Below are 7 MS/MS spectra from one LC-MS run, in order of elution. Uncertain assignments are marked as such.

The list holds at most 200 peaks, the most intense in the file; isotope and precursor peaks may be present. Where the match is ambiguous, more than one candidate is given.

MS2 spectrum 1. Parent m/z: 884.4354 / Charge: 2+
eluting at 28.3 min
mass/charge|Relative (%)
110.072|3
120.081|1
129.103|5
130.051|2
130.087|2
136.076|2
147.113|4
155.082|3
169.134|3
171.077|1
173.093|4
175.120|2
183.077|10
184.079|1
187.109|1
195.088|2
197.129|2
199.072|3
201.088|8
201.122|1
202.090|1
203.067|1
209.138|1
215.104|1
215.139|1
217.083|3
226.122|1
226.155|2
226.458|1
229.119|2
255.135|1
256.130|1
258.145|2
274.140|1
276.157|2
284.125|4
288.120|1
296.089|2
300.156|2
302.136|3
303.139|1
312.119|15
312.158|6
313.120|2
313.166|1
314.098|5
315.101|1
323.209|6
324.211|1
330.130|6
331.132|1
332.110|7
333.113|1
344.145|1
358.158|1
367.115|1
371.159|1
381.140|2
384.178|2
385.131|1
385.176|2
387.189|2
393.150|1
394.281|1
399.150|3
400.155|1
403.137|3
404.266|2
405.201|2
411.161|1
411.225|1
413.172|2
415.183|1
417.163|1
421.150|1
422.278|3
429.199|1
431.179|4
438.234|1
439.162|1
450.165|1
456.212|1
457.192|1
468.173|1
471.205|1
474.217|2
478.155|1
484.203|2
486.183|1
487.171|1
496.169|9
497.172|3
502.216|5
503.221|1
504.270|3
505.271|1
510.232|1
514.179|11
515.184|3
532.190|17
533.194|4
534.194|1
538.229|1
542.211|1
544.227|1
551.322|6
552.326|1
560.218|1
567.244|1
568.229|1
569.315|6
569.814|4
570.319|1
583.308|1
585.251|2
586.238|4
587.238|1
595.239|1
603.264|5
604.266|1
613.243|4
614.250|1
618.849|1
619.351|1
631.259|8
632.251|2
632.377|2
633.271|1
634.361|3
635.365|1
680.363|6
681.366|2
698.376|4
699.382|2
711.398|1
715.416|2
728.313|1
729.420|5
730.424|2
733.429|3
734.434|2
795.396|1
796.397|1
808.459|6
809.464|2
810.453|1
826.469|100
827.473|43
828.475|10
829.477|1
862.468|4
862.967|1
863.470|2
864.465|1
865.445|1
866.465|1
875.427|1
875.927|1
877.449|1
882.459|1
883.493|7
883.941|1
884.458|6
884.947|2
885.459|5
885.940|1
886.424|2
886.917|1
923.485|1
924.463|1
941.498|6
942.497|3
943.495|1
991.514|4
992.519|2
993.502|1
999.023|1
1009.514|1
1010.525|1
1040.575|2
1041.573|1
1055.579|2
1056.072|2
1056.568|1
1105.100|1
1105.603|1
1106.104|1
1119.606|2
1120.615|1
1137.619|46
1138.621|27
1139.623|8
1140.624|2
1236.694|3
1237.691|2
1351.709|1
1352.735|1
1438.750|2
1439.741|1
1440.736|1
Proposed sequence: EAESDVPVDPPKVEEK
Match confidence: very high
Fragment matches:
y1-H2O	129.10
y1-NH3	130.09
y1	147.11
internal VP-CO	169.13
a2	173.09
b2-H2O	183.08
b2-H2O iso1	184.08
internal DV-CO	187.11
internal VP	197.13
internal ES-H2O	199.07
b2	201.09
internal VE-CO	201.12
b2 iso1	202.09
internal SD	203.07
internal DV	215.10
internal ES	217.08
internal PK	226.16
internal VE	229.12
y2-H2O	258.15
y2	276.16
internal AES	288.12
a3	302.14
a3 iso1	303.14
b3-H2O	312.12
internal DVP	312.16
b3-H2O iso1	313.12
internal ESD-H2O	314.10
internal ESD-H2O iso1	315.10
internal PPK	323.21
internal PPK iso1	324.21
b3	330.13
b3 iso1	331.13
internal ESD	332.11
internal ESD iso1	333.11
y3-H2O	387.19
b4-H2O	399.15
b4-H2O iso1	400.16
y3	405.20
internal DVPV	411.23
b4	417.16
internal PPKV	422.28
internal ESDV	431.18
internal DPPK	438.23
y4	504.27
y4 iso1	505.27
b5-H2O	514.18
b5-H2O iso1	515.18
b5	532.19
b5 iso1	533.19
b5 iso2	534.19
internal PPKVE	551.32
internal PPKVE iso1	552.33
y10++	569.32
y10++ iso1	569.81
y10++ iso2	570.32
internal PKVEE	583.31
a6	603.26
a6 iso1	604.27
b6-H2O	613.24
b6-H2O iso1	614.25
y11++	618.85
y11++ iso1	619.35
b6	631.26
internal PVDPPK	634.36
internal PVDPPK iso1	635.37
internal PPKVEE	680.36
internal PPKVEE iso1	681.37
y6-H2O	711.40
b7	728.31
y6	729.42
y6 iso1	730.42
y7-H2O	808.46
y7-H2O iso1	809.46
y7	826.47
y7 iso1	827.47
y7 iso2	828.48
y7 iso3	829.48
prec-H2O++	875.43
prec-H2O++ iso1	875.93
y8-H2O	923.49
y8-NH3	924.46
y8	941.50
y8 iso1	942.50
y8 iso2	943.50
y9	1040.58
y9 iso1	1041.57
y10-H2O	1119.61
y10-H2O iso1	1120.62
y10	1137.62
y10 iso1	1138.62
y10 iso2	1139.62
y10 iso3	1140.62
y11	1236.69
y11 iso1	1237.69
y12	1351.71
y13	1438.75
y13 iso1	1439.74
y13 iso2	1440.74

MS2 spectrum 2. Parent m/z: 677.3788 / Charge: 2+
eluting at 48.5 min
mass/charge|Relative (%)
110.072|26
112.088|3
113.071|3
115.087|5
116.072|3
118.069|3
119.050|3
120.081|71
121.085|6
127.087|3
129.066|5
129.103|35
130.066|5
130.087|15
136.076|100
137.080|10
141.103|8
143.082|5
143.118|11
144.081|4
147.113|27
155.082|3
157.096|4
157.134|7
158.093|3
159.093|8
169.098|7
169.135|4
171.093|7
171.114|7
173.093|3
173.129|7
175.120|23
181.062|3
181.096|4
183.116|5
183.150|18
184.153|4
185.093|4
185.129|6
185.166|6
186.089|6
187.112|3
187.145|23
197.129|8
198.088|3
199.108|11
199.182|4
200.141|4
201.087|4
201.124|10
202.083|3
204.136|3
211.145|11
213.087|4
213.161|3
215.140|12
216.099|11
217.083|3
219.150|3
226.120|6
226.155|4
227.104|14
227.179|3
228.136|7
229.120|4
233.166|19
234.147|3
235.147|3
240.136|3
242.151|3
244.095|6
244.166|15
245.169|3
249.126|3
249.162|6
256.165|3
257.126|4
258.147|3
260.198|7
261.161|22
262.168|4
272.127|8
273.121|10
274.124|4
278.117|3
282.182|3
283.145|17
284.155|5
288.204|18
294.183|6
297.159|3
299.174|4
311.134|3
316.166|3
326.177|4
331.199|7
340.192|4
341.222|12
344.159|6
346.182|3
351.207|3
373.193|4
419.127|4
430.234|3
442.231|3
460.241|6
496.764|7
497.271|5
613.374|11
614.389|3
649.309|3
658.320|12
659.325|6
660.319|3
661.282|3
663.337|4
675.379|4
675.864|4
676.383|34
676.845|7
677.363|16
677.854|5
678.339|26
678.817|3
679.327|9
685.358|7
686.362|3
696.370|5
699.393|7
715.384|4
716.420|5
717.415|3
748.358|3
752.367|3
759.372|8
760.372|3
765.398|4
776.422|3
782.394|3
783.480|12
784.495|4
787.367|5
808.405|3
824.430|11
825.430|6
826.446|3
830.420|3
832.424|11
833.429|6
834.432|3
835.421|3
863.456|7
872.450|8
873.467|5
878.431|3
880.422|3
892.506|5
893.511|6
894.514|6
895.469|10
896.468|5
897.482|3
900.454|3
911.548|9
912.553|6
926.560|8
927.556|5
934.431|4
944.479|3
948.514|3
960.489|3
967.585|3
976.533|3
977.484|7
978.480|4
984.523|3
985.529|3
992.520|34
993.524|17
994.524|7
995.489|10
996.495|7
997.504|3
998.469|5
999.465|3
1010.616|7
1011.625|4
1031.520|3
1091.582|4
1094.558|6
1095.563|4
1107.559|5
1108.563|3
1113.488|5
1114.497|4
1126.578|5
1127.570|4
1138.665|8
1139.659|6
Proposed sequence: SQGAVQGLPIDLR
Match confidence: high
Fragment matches:
R-NH3 immonium	112.09
y1-NH3	158.09
y1	175.12
b2-H2O	198.09
b2	216.10
b3	273.12
b3 iso1	274.12
y2	288.20
a4	316.17
b4	344.16
y5	613.37
y7	783.48
y8-NH3	894.51
y8	911.55
y8 iso1	912.55
y9	1010.62
y9 iso1	1011.63
y11	1138.67
y11 iso1	1139.66

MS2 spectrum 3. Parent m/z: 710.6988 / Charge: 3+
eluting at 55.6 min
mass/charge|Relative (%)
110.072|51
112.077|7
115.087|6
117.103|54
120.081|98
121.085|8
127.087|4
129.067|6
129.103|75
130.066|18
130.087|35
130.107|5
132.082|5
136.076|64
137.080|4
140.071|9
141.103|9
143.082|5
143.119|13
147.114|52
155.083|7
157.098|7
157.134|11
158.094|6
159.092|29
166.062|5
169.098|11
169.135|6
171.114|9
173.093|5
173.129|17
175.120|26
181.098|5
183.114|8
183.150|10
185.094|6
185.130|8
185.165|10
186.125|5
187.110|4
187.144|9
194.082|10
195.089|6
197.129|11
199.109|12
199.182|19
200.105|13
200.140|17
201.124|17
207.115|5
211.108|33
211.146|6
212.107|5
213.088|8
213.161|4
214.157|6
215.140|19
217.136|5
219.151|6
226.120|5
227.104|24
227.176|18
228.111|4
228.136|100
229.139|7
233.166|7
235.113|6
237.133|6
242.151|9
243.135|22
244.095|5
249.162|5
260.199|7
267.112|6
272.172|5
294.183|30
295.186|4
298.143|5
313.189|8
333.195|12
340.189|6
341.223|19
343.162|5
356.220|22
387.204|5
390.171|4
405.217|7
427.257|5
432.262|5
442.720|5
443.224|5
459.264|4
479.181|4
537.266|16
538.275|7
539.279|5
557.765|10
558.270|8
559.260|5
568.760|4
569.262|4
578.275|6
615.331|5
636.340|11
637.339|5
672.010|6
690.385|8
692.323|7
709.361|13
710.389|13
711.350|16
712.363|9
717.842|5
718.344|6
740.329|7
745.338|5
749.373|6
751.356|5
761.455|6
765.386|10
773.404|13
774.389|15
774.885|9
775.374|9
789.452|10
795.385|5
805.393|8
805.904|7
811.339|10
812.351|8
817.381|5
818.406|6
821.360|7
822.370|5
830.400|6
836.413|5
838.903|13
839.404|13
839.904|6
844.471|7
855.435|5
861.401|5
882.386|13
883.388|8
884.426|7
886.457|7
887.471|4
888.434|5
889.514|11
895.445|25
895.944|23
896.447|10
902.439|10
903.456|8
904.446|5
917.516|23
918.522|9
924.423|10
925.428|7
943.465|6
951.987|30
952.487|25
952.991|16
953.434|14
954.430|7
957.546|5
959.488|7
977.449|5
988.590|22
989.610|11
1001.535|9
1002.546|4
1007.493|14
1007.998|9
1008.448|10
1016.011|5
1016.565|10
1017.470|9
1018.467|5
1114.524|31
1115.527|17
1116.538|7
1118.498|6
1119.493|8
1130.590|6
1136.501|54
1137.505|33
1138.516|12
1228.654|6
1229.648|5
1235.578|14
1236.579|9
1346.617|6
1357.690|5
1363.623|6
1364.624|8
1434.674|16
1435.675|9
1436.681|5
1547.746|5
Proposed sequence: unassigned

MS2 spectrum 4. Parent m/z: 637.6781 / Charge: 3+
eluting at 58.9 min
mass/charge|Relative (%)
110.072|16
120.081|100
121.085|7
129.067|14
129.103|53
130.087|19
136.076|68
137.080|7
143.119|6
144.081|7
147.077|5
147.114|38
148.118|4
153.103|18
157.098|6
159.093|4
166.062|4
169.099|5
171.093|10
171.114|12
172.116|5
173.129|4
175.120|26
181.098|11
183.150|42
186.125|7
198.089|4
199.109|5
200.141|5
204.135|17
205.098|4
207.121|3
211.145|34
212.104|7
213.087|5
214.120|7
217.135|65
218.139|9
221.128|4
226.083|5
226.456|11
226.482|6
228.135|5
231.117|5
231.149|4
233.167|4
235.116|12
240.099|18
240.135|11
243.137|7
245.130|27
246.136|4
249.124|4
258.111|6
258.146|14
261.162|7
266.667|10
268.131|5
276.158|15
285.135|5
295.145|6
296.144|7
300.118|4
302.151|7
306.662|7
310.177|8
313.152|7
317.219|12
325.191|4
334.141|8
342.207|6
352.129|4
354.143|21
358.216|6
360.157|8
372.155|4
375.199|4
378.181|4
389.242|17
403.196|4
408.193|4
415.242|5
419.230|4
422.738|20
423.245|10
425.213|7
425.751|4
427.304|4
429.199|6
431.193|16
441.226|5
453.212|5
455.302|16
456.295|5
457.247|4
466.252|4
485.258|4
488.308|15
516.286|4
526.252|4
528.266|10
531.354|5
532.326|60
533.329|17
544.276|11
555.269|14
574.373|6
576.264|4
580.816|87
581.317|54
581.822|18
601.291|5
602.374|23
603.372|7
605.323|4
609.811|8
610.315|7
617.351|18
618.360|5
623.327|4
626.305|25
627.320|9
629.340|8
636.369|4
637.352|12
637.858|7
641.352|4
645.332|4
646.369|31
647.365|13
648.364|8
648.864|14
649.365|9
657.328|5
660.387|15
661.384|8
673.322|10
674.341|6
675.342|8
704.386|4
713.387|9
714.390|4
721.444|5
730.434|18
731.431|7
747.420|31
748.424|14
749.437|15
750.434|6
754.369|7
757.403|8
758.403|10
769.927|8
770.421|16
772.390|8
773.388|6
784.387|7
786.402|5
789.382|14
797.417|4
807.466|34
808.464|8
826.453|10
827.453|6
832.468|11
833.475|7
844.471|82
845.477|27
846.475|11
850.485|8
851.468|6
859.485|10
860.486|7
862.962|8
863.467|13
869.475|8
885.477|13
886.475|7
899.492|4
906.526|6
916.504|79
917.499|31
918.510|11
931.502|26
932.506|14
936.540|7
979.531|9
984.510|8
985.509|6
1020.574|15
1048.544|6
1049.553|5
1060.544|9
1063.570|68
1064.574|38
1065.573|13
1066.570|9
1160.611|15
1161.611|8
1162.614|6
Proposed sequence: KVNLFFTESPTNPFLR at M+1
Match confidence: very high
Fragment matches:
F immonium	120.08
F immonium iso1	121.09
y1	175.12
b2-NH3	211.15
y4++	266.67
internal PTN	313.15
b3-NH3	325.19
internal PFL	358.22
y7++	422.74
b7++	425.75
a4	427.30
b4	455.30
y8-H2O++	457.25
y8++	466.25
y4	532.33
y4 iso1	533.33
a5	574.37
b5	602.37
b5 iso1	603.37
y5-NH3	629.34
y5	646.37
a6	721.44
y6	747.42
y6 iso1	748.42
b6	749.44
b6 iso1	750.43
y7-H2O	826.45
y7-H2O iso1	827.45
b7-H2O	832.47
b7-H2O iso1	833.48
y7	844.47
y7 iso1	845.48
y7 iso2	846.48
b7	850.49
y8	931.50
y8 iso1	932.51
b8	979.53
b9-H2O	1048.54
b9-H2O iso1	1049.55
y9	1060.54

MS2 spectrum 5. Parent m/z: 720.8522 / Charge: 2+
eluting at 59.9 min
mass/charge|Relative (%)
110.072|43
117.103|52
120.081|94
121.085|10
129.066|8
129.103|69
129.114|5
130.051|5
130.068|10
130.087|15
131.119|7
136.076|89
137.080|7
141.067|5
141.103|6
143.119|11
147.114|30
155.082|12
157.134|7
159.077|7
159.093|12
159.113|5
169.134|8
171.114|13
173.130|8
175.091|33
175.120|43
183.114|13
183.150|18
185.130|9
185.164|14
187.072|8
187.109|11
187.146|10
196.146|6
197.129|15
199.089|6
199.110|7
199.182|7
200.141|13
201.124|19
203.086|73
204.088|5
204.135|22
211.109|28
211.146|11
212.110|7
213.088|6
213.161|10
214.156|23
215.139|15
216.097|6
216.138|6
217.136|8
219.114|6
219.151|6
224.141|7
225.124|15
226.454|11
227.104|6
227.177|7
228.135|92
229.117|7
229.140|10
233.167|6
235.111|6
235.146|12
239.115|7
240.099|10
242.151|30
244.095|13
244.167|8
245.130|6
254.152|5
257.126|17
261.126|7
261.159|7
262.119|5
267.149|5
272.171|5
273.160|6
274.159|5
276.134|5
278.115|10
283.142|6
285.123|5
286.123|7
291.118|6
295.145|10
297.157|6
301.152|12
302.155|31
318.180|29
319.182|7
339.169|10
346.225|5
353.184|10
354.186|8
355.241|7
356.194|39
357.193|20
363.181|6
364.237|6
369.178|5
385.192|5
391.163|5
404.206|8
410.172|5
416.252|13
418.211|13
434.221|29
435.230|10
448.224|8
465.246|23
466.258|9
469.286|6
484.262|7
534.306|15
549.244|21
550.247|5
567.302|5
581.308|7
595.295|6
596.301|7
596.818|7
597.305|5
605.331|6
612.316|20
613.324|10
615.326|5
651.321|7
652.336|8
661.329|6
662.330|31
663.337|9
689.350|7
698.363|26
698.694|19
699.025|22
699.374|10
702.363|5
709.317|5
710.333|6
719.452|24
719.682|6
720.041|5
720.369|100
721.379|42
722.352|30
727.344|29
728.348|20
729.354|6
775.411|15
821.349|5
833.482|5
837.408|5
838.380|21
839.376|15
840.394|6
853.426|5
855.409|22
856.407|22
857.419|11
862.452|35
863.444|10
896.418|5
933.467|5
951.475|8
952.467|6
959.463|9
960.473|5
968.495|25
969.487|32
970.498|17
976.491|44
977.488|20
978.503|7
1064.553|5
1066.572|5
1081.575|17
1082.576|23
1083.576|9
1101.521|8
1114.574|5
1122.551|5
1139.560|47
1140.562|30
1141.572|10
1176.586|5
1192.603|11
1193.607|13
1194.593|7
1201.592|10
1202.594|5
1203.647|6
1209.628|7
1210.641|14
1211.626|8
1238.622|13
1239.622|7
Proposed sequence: MAVYNSLLDAMGR
Match confidence: very high
Fragment matches:
R immonium	129.11
Y immonium	136.08
Y immonium iso1	137.08
a2	175.09
y1	175.12
b2	203.09
b2 iso1	204.09
a3	274.16
b3	302.16
y3	363.18
y4	434.22
internal AVYN	448.22
y5	549.24
y5 iso1	550.25
y6	662.33
y6 iso1	663.34
y7	775.41
y8	862.45
y9-NH3	959.46
y9-NH3 iso1	960.47
y9	976.49
y9 iso1	977.49
y10	1139.56
y10 iso1	1140.56
y10 iso2	1141.57
y11	1238.62
y11 iso1	1239.62

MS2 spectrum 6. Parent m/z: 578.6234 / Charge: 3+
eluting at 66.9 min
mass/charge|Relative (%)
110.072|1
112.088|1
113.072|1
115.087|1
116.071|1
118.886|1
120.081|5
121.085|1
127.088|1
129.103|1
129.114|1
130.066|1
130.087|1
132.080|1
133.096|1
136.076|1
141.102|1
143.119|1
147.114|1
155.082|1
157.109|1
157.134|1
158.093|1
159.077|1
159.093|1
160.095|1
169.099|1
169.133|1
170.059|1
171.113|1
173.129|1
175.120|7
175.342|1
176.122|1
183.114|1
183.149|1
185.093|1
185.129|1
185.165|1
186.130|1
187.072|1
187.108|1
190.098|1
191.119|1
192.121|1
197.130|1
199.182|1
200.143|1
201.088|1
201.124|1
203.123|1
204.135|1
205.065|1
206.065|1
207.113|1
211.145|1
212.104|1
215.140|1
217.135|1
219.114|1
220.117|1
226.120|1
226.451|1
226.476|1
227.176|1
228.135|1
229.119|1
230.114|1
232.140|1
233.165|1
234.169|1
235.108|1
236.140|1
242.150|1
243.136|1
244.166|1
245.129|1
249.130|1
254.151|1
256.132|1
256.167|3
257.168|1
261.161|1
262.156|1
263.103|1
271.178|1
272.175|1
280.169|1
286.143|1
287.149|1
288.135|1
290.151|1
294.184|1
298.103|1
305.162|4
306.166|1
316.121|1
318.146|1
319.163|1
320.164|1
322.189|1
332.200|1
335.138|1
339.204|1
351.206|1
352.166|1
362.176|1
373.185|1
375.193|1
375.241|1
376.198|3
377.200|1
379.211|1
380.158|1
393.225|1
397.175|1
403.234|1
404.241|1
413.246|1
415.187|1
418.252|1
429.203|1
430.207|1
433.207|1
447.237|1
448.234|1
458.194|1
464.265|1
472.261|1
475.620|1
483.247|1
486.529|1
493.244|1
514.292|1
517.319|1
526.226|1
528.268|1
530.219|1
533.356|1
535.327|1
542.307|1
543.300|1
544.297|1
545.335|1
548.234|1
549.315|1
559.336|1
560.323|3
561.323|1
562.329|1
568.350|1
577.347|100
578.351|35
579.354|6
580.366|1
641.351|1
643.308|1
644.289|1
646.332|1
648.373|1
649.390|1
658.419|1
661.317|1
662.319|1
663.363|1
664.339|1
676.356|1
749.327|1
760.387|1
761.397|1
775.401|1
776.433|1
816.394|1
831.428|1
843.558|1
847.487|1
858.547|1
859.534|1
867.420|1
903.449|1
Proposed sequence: ILEGEVFDAVLDNN[Deamidated]GK
Match confidence: very high
Fragment matches:
F immonium	120.08
F immonium iso1	121.09
y1-H2O	129.10
y1-NH3	130.09
y1	147.11
y2-NH3	187.11
a2	199.18
y2	204.14
b2	227.18
y3	319.16
y4	433.21
y5-H2O	530.22
y5	548.23
b6	641.35
y6-H2O	643.31
y6-NH3	644.29
y6	661.32
y6 iso1	662.32
y7	760.39
y8	831.43
b8	903.45

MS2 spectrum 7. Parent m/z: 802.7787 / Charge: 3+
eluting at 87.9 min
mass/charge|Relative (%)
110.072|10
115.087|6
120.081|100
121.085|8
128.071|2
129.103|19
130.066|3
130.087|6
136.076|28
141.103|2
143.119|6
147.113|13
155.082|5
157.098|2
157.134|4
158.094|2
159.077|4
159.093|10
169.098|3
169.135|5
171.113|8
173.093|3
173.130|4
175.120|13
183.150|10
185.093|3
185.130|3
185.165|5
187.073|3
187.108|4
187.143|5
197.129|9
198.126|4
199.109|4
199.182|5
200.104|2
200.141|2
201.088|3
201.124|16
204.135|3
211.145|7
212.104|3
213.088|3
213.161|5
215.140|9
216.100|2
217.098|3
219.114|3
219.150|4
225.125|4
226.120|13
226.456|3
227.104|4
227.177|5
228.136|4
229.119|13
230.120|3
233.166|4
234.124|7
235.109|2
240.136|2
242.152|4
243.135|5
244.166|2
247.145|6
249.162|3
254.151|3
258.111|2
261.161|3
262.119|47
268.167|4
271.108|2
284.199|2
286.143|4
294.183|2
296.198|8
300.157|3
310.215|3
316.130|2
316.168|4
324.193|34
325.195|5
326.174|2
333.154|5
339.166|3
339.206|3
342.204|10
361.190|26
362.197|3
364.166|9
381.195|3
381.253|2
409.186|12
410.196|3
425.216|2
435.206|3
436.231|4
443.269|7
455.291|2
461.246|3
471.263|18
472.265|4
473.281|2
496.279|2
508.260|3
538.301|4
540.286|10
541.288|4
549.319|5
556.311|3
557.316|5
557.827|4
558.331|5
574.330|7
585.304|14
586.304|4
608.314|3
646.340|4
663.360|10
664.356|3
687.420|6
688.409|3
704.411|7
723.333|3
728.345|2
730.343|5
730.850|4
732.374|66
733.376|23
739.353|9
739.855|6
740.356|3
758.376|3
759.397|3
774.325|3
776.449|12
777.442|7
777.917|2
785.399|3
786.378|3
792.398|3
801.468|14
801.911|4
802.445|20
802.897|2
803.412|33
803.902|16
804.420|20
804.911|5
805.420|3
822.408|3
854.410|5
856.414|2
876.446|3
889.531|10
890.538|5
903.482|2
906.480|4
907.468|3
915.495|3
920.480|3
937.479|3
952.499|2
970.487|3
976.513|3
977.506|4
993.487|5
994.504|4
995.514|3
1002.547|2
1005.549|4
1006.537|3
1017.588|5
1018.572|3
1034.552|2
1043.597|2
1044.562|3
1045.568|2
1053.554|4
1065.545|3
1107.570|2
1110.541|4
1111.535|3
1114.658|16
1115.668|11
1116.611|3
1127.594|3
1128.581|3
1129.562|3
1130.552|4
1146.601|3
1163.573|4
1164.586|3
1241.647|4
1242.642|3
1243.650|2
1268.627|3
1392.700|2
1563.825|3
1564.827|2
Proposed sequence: TPVYLIVEETFPQLLNIFNR
Match confidence: low
Fragment matches:
F immonium	120.08
F immonium iso1	121.09
Y immonium	136.08
y1-NH3	158.09
a2	171.11
y1	175.12
b2	199.11
internal IVE-H2O	324.19
internal IVE-H2O iso1	325.20
internal PQL	339.21
internal IVE	342.20
y3	436.23
internal LIVE	455.29
b4	461.25
internal PVYL	473.28
y4	549.32
b5-H2O	556.31
y9++	557.83
y9++ iso1	558.33
b5	574.33
y5-NH3	646.34
y5	663.36
b6	687.42
y6	776.45
y7	889.53
y7 iso1	890.54
y8	1017.59
b9	1044.56
b9 iso1	1045.57
y9	1114.66
y9 iso1	1115.67
b10-H2O	1127.59

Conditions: The peptides result from digestion with trypsin. Frag. method: HCD.